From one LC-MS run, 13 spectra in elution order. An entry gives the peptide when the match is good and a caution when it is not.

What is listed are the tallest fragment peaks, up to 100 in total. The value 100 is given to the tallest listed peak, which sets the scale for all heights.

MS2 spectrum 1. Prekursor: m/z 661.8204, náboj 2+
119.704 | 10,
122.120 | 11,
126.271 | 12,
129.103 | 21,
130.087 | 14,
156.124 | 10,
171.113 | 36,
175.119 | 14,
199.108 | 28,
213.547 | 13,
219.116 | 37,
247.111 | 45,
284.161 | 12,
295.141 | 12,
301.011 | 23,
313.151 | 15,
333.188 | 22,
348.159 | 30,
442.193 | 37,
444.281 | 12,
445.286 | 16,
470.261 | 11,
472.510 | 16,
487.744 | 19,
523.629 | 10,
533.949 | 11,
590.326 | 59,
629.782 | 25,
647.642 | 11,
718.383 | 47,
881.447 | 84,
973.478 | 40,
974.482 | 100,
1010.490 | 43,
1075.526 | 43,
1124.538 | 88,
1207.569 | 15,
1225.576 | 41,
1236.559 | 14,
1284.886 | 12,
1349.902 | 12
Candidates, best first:
1) PTNEYQGK(lac)SAR	0.90
Chemical formula: C55H87N17O21
Neutral mass: 1321.626 Da
Termini: one end was not made by the enzyme
Ions assigned:
171.11,a2
175.12,y1
199.11,b2
295.14,b3-H2O
313.15,b3
333.19,y3
442.19,b4
590.33,y5
718.38,y6
881.45,y7
1010.49,y8
1124.54,y9
1207.57,y10-H2O
1225.58,y10

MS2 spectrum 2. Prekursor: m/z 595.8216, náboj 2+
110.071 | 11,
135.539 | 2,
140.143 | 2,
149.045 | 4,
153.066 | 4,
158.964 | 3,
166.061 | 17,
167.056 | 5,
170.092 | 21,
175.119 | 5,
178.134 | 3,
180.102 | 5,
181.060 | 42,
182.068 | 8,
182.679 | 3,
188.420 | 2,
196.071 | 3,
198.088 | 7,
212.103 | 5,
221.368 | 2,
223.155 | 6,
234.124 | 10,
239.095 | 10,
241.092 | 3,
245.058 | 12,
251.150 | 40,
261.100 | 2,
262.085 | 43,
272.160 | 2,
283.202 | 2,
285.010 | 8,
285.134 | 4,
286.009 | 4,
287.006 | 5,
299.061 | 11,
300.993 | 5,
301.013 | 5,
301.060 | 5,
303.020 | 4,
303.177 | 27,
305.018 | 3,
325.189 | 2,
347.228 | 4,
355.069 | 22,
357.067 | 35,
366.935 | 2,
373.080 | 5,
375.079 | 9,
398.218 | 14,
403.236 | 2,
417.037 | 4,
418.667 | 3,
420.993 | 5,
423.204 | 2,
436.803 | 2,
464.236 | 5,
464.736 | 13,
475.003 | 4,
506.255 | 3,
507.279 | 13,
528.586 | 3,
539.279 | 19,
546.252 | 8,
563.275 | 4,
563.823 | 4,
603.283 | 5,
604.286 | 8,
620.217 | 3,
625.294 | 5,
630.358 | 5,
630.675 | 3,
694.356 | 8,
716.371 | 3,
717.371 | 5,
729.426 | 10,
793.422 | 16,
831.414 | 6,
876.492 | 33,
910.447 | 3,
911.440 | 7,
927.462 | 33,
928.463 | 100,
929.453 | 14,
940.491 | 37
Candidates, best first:
1) IHFVAK(lac)TM(ox)R	0.90
Chemical formula: C53H87N15O14S
Neutral mass: 1189.629 Da
Ions assigned:
110.07,imm H
175.12,y1
223.16,a2
251.15,b2
398.22,b3
423.20,y3
507.28,y8-CH4SO²⁺
539.28,y8²⁺
563.82,p-CH4SO²⁺
630.36,y5-CH4SO
694.36,y5
729.43,y6-CH4SO
793.42,y6
876.49,y7-CH4SO
940.49,y7

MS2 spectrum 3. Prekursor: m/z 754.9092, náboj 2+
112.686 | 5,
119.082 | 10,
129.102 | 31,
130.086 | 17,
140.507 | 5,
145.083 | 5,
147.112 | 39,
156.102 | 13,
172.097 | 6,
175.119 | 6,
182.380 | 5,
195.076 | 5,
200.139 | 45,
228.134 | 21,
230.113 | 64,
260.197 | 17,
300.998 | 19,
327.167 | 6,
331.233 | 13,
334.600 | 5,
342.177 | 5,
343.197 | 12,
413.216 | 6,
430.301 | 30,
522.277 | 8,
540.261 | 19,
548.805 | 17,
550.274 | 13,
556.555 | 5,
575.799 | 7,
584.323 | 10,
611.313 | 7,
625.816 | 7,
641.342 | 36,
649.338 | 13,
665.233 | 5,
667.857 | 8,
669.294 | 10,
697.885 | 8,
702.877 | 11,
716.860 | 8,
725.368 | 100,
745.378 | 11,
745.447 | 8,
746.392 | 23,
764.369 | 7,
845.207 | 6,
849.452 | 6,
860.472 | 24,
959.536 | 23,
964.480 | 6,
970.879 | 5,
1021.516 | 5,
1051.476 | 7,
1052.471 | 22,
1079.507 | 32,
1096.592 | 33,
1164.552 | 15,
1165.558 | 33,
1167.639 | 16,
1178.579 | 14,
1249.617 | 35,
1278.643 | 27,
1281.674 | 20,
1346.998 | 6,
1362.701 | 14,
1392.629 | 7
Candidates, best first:
1) NINAHVDK(lac)DVAIK	0.90
Chemical formula: C65H109N19O22
Neutral mass: 1507.804 Da
Termini: one end was not made by the enzyme
Ions assigned:
129.10,y1-H2O
130.09,y1-NH3
147.11,y1
200.14,a2
228.13,b2
260.20,y2
331.23,y3
342.18,b3
413.22,b4
430.30,y4
522.28,a5
540.26,b9²⁺
548.81,y9²⁺
550.27,b5
584.32,y10²⁺
641.34,y11²⁺
649.34,b6
697.89,y12²⁺
745.45,y6
746.39,p-NH3²⁺
764.37,b7
860.47,y7
959.54,y8
964.48,b8
1079.51,b9
1096.59,y9
1167.64,y10
1178.58,b10
1249.62,b11
1281.67,y11
1362.70,b12

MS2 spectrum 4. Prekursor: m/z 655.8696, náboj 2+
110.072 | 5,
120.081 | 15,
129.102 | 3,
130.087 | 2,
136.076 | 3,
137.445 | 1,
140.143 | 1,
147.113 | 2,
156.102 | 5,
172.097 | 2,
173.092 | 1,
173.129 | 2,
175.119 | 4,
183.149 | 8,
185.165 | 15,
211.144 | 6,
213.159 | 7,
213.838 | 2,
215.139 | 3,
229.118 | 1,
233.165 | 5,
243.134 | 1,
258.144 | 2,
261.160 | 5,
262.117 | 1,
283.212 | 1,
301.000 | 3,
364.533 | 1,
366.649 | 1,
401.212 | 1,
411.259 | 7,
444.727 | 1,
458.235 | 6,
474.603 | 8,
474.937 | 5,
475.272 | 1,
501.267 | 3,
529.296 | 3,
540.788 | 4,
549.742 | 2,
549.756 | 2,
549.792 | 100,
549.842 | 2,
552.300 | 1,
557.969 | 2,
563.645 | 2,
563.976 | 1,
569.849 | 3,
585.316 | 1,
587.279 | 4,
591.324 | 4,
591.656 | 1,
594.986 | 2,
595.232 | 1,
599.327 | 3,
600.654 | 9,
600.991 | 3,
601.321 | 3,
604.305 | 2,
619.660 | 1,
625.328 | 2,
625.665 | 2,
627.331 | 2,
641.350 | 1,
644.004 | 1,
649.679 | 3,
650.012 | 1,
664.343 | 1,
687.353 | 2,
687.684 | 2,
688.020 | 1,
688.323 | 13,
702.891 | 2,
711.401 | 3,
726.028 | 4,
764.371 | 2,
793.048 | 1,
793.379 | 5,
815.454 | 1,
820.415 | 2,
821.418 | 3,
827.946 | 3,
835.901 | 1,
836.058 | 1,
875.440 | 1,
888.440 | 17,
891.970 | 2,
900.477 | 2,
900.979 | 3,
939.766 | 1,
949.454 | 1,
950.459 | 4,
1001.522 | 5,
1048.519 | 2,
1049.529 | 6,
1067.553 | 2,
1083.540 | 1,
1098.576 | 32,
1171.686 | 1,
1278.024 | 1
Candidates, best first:
1) IVPLK(lac)TEGPER	0.90
Chemical formula: C58H99N15O19
Neutral mass: 1309.725 Da
Ions assigned:
175.12,y1
183.15,PL-CO internal
185.17,a2
211.14,PL internal
213.16,b2
401.21,y3
411.26,PLK(lac) internal
444.73,y7²⁺
458.24,y4
501.27,y8²⁺
540.79,y9-H2O²⁺
549.79,y9²⁺
587.28,y5
599.33,y10²⁺
641.35,PLK(lac)TE internal
688.32,y6
888.44,y7
1001.52,y8
1098.58,y9

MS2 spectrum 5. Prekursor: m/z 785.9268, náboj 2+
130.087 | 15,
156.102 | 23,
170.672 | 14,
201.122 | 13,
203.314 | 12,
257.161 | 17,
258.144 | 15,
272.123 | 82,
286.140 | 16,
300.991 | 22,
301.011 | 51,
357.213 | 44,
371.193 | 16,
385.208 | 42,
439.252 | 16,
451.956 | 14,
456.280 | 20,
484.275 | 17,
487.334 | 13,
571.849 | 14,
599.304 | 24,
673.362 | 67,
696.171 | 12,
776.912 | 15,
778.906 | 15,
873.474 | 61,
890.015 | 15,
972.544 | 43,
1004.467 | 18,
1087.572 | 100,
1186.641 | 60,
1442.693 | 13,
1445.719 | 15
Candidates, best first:
1) VGDIVDVK(lac)GNGAVQK	0.40
Neutral mass: 1569.839 Da
Ions assigned:
130.09,y1-NH3
257.16,y2-H2O
258.14,y2-NH3
272.12,b3
286.14,GDI internal
357.21,y3-NH3
385.21,b4
456.28,a5
484.28,b5
599.30,b6
673.36,y7
776.91,p-H2O²⁺
873.47,y8
972.54,y9
1087.57,y10
1186.64,y11

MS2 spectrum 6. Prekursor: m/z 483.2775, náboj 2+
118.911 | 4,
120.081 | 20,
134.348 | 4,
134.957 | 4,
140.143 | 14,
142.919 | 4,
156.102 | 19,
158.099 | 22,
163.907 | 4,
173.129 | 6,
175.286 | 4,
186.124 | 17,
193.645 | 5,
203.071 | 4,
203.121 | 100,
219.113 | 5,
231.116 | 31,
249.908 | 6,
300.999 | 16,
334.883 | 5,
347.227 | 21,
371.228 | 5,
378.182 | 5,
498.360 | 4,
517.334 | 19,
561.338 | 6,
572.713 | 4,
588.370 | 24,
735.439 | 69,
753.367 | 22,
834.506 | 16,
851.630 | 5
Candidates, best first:
1) MVFAGLKK(lac)	0.50
2) MVFAGLK(lac)K	0.40
These differ only in where the modification sits.
Neutral mass: 964.540 Da
Ions assigned (top candidate):
120.08,imm F
203.12,a2
219.11,FA internal
231.12,b2
347.23,y2
378.18,b3
517.33,y4
588.37,y5
735.44,y6
834.51,y7

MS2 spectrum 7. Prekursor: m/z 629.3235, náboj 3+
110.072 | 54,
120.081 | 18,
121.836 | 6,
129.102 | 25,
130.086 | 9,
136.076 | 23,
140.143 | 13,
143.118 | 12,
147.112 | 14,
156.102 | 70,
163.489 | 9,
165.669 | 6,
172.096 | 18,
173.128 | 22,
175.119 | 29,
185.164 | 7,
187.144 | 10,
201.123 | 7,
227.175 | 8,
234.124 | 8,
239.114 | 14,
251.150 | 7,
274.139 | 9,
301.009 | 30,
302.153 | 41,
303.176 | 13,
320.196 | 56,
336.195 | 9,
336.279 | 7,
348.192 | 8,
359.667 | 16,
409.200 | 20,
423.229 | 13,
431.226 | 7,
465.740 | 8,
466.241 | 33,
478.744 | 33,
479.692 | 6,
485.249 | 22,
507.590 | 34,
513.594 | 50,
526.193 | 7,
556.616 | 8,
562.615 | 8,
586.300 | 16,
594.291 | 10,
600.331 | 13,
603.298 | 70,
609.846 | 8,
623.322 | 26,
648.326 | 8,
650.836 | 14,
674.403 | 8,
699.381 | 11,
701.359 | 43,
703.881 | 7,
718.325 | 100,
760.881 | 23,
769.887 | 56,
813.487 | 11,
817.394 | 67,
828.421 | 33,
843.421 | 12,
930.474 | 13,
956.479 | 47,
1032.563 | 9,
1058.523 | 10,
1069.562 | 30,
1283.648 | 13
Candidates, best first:
1) K(lac)FHTLEQLVDHYQR	0.90
Chemical formula: C85H128N24O25
Neutral mass: 1884.949 Da
Ions assigned:
110.07,imm H
120.08,imm F
136.08,imm Y
173.13,a1
175.12,y1
234.12,b3-H2O²⁺
239.11,HT internal
302.15,y4²⁺
303.18,y2
320.20,a2
348.19,b2
359.67,y5²⁺
409.20,y6²⁺
465.74,y7²⁺
466.24,y3
478.74,b7²⁺
485.25,b3
513.59,y12³⁺
562.62,y13³⁺
586.30,b4
594.29,y9²⁺
603.30,y4
623.32,p-H2O³⁺
650.84,y10²⁺
699.38,b5
701.36,y11²⁺
718.33,y5
760.88,y12-H2O²⁺
769.89,y12²⁺
817.39,y6
828.42,b6
843.42,y13²⁺
930.47,y7
956.48,b7
1058.52,y8
1069.56,b8
1283.65,b10

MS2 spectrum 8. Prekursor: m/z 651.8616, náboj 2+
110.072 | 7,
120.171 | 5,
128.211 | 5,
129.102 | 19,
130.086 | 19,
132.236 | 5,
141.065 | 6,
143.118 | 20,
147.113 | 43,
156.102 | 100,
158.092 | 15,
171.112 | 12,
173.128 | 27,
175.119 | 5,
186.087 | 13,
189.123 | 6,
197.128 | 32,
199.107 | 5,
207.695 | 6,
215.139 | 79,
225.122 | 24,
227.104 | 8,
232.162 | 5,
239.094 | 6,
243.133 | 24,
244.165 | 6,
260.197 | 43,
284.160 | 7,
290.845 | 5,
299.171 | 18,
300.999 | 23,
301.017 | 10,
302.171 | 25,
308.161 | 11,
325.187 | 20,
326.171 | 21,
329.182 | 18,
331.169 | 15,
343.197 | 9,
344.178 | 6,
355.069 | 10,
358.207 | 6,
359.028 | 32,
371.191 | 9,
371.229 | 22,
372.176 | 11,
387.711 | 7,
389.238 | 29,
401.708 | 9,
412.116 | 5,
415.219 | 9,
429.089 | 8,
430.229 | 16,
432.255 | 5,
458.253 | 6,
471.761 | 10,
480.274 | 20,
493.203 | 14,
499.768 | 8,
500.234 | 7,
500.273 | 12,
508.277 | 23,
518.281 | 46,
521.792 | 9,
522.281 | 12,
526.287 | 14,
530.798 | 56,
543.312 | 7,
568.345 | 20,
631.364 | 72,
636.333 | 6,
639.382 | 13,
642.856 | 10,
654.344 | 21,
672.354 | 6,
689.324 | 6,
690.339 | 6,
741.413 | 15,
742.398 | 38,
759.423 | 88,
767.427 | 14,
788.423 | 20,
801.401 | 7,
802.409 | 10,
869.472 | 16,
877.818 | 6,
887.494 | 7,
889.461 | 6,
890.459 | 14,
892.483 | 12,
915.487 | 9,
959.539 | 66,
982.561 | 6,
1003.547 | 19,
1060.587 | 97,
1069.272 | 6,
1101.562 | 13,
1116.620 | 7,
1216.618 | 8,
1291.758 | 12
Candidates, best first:
1) ELTK(lac)QLEELK	0.90
Chemical formula: C57H99N13O21
Neutral mass: 1301.709 Da
Ions assigned:
129.10,y1-H2O
130.09,y1-NH3
147.11,y1
215.14,a2
225.12,b2-H2O
243.13,b2
260.20,y2
284.16,TK(lac)-H2O internal
302.17,TK(lac) internal
326.17,b3-H2O
329.18,K(lac)Q internal
344.18,b3
371.19,QLE internal
371.23,y3-H2O
372.18,LEE internal
389.24,y3
430.23,TK(lac)Q internal
471.76,y7-NH3²⁺
480.27,y7²⁺
500.23,QLEE internal
500.27,y4-H2O
518.28,y4
521.79,y8-H2O²⁺
522.28,y8-NH3²⁺
526.29,b4-H2O
530.80,y8²⁺
543.31,LTK(lac)Q internal
631.36,y5
642.86,p-H2O²⁺
654.34,b5-H2O
672.35,b5
741.41,y6-H2O
742.40,y6-NH3
759.42,y6
767.43,b6-H2O
959.54,y7
1060.59,y8

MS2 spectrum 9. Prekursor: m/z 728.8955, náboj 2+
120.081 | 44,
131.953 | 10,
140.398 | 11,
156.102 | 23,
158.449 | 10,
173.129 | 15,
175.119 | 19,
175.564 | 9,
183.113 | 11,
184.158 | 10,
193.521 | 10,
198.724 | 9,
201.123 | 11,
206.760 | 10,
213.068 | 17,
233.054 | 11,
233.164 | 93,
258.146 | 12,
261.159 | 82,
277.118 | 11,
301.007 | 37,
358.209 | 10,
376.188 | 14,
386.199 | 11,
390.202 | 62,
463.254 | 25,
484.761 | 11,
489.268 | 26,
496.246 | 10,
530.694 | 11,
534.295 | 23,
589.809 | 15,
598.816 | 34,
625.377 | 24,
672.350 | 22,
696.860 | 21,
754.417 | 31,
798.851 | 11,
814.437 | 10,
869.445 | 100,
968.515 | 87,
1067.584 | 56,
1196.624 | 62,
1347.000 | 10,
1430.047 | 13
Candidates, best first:
1) LFEVVDEHK(lac)LR	0.90
Chemical formula: C66H105N17O20
Neutral mass: 1455.776 Da
Ions assigned:
120.08,imm F
175.12,y1
233.16,a2
261.16,b2
277.12,FE internal
376.19,FEV internal
390.20,b3
484.76,y7²⁺
489.27,b4
534.30,y8²⁺
589.81,y9-H2O²⁺
598.82,y9²⁺
625.38,y4
672.35,y10²⁺
754.42,y5
869.45,y6
968.52,y7
1067.58,y8
1196.62,y9

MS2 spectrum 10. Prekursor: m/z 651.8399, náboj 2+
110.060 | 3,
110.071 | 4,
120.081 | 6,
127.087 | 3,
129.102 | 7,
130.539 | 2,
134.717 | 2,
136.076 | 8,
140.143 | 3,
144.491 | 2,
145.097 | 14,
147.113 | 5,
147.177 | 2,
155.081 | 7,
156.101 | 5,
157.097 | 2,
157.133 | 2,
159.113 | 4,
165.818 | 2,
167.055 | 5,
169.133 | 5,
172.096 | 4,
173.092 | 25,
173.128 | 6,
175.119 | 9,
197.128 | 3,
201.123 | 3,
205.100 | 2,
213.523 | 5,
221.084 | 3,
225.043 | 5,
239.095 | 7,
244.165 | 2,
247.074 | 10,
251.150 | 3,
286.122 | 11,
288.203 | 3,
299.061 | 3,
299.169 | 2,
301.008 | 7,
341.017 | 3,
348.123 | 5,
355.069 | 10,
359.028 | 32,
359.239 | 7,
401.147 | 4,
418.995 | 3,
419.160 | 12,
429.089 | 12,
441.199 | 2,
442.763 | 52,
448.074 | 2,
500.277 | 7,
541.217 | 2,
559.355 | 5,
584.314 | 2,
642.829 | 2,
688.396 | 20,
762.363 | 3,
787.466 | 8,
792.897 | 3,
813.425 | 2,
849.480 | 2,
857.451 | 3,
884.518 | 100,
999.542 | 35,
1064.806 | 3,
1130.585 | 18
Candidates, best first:
1) ATMDPVEK(lac)ALR	0.90
Chemical formula: C55H95N15O19S
Neutral mass: 1301.665 Da
Ions assigned:
145.10,a2
155.08,b2-H2O
169.13,PV-CO internal
173.09,b2
175.12,y1
197.13,PV internal
247.07,MD internal
286.12,b3-H2O
288.20,y2
348.12,TMD internal
359.24,y3
401.15,b4-H2O
419.16,b4
441.20,DPVE internal
442.76,y7²⁺
500.28,y8²⁺
559.36,y4
642.83,p-H2O²⁺
688.40,y5
787.47,y6
884.52,y7
999.54,y8
1130.59,y9

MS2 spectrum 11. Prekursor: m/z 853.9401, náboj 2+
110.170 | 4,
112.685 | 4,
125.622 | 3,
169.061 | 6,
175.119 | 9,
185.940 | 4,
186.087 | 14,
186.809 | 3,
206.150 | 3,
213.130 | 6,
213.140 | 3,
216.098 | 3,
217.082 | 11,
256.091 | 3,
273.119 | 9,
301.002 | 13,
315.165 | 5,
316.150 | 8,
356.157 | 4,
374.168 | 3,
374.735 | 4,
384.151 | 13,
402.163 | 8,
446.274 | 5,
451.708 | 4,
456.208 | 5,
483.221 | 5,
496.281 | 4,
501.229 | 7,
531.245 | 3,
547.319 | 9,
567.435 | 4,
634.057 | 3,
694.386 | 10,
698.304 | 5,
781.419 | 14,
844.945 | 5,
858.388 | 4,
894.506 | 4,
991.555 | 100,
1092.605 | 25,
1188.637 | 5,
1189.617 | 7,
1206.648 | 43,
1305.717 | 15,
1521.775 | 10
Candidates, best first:
1) GQSEVNTPLSFTAK(lac)R	0.90
Chemical formula: C73H119N21O26
Neutral mass: 1705.866 Da
Ions assigned:
169.06,b2-NH3
175.12,y1
186.09,b2
216.10,QS internal
217.08,SE internal
256.09,b3-NH3
273.12,b3
315.17,VNT internal
316.15,SEV internal
374.17,a4
384.15,b4-H2O
402.16,b4
446.27,y3
483.22,b5-H2O
496.28,y8²⁺
501.23,b5
547.32,y4
694.39,y5
698.30,b7-H2O
781.42,y6
894.51,y7
991.56,y8
1092.61,y9
1188.64,y10-H2O
1189.62,y10-NH3
1206.65,y10
1305.72,y11

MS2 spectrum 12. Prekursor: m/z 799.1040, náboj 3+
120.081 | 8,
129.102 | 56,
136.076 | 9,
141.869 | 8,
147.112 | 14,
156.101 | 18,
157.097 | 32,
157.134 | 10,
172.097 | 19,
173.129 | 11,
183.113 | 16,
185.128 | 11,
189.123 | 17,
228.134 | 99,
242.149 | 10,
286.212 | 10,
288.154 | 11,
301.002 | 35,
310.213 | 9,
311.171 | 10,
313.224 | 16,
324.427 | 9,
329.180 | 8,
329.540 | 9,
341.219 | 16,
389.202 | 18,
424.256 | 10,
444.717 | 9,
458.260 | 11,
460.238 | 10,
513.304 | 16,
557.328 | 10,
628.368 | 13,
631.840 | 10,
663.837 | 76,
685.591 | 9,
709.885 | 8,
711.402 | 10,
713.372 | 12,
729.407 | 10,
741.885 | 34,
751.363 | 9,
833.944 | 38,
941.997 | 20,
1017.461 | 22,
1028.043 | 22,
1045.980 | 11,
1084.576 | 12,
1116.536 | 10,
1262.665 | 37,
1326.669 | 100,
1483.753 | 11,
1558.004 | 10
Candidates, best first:
1) GVALTAK(hib)ALGVPLVEHQTDLM(ox)K as its M+2 isotope	0.90
Chemical formula: C106H181N27O33S
Neutral mass: 2394.290 Da (M+2 peak)
Ions assigned:
129.10,a2
147.11,y1
157.10,b2
157.13,AL-CO internal
185.13,AL internal
228.13,b3
242.15,ALG internal
310.21,VPL internal
313.22,a4
341.22,b4
424.26,b5-H2O
444.72,y7²⁺
458.26,y4-CH4SO
513.30,b6
631.84,y11-CH4SO²⁺
663.84,y11²⁺
709.89,y13-CH4SO²⁺
713.37,y12²⁺
741.89,y13²⁺
751.36,y6
833.94,y15²⁺
1017.46,y8
1116.54,y9
1262.67,y11-CH4SO
1326.67,y11

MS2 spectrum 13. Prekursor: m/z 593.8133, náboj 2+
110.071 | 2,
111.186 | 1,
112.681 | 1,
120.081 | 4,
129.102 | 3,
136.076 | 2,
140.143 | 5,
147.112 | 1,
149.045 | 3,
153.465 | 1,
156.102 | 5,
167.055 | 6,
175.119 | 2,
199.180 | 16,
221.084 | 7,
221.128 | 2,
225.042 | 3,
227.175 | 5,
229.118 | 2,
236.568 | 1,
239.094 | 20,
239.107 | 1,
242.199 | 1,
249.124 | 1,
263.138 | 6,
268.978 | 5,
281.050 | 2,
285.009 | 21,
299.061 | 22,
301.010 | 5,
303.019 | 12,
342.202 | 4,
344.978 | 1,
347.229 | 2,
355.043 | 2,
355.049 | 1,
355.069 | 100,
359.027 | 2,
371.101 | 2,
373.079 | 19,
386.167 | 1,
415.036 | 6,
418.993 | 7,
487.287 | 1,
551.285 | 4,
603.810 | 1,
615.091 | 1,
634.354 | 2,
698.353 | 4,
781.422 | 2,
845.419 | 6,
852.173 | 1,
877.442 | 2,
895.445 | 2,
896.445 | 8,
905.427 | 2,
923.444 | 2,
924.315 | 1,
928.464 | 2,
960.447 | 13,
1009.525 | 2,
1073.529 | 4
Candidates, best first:
1) ILDFFGM(ox)K(lac)K	0.75
Neutral mass: 1185.612 Da
Ions assigned:
120.08,imm F
129.10,y1-H2O
147.11,y1
199.18,a2
227.18,b2
342.20,b3
347.23,y2
487.29,y4-CH4SO
551.29,y4
634.35,y5-CH4SO
698.35,y5
781.42,y6-CH4SO
845.42,y6
896.45,y7-CH4SO
960.45,y7
1073.53,y8

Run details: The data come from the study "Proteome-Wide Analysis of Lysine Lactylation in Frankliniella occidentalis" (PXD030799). The analysed material came from Frankliniella sp. BIOUG14947-G11. Sample conditions: material: whole insect; extract: anti-lactyllysine immunoaffinity enrichment. Enzyme: trypsin. Instrument: Q Exactive HF, HCD.